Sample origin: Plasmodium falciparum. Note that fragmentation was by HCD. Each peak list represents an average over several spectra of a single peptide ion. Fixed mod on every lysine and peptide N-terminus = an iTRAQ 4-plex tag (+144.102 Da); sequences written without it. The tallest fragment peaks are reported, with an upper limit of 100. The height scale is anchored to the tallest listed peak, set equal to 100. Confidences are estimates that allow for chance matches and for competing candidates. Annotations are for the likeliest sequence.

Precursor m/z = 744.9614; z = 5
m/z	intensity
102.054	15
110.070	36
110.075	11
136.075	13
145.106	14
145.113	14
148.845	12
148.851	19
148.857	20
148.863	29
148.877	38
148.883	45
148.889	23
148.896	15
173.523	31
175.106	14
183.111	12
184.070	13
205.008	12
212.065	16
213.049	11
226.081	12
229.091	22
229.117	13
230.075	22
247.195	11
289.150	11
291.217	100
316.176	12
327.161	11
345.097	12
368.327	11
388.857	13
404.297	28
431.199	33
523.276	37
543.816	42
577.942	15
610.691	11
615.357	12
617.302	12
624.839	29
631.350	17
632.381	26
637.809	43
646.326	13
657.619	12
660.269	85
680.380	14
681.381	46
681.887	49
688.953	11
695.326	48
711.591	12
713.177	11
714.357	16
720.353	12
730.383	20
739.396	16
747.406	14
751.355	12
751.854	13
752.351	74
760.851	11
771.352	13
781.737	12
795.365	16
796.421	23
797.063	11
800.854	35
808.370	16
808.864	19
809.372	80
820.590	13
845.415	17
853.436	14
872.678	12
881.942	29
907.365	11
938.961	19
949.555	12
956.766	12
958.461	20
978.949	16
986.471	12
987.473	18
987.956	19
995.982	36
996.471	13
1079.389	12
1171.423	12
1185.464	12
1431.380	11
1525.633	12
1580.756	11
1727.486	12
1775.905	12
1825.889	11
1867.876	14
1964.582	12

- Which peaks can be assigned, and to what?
  145.106 [cleaved tag] | 229.091 [int(NN)] | 229.117 [int(DI)] | 230.075 [int(DN)] | 291.217 [y1] | 316.176 [b2] | 345.097 [int(DND)] | 404.297 [y2] | 431.199 [b3] | 523.276 [b7 2+] | 615.357 [y4-NH3] | 617.302 [int(KNDD)] | 624.839 [y8 2+] | 632.381 [y4] | 637.809 [b9 2+] | 660.269 [b5] | 681.381 [y9 2+] | 681.887 [y9 2+ isotope] | 695.326 [b10 2+] | 730.383 [y5-NH3] | 747.406 [y5] | 752.351 [b11 2+] | 800.854 [b12-NH3 2+] | 809.372 [b12 2+] | 845.415 [y6-NH3] | 853.436 [y12 2+] | 881.942 [y13 2+] | 938.961 [y14 2+] | 958.461 [y7-H2O] | 987.473 [y15-NH3 2+] | 995.982 [y15 2+] | 996.471 [y15 2+ isotope]

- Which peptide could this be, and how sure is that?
  NGDNDIKNDDNNINNGDNDIKNDDNNIK [99%]

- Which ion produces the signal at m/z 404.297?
  For m/z 404.297, the assignment is y2: the last 2 residues (IK), charge 1+.